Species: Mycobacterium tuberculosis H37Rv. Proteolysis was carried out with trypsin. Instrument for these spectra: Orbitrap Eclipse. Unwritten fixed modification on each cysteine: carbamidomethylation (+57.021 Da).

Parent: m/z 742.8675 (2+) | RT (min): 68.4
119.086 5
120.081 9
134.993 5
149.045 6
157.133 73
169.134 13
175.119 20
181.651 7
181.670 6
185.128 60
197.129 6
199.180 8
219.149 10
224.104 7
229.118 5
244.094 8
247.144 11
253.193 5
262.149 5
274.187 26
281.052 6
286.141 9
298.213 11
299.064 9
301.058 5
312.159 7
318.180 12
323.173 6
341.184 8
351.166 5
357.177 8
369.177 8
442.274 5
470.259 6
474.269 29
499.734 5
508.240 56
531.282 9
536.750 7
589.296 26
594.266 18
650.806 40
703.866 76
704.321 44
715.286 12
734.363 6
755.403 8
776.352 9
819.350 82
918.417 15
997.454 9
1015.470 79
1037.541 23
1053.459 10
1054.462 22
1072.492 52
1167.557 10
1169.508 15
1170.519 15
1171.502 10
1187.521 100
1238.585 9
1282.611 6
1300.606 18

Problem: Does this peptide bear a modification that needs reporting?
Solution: Yes, as follows: deamidation on N4.

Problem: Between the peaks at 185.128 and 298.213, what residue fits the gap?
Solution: Here the gap is 113.085, a match for leucine or isoleucine (L/I) with its residue mass of 113.084.

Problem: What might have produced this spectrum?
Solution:
- ALLN[+0.9840]GPVDDDAEVR: very strong, 99%

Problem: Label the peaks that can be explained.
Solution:
175.119 y1
274.187 y2
474.269 y4
589.296 y5
704.321 y6
819.350 y7
918.417 y8
1015.470 y9
508.240 y9++
1072.492 y10
536.750 y10++
1187.521 y11
594.266 y11++
1300.606 y12
650.806 y12++
185.128 b2
298.213 b3
470.259 b5
997.454 y9-H2O
1169.508 y11-H2O
157.133 a2
169.134 internal-PV-CO
197.129 internal-PV
229.118 internal-LN[+0.9840]
286.141 internal-LN[+0.9840]G
369.177 internal-N[+0.9840]GPV
1170.519 y11-H2O 13C

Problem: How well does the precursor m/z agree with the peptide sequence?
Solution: Against the calculated m/z of 742.8650, the error is +3.4 ppm.

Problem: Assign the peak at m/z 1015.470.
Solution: The peak at m/z 1015.470 comes from y9, that is, the last 9 residues (PVDDDAEVR), charge 1+.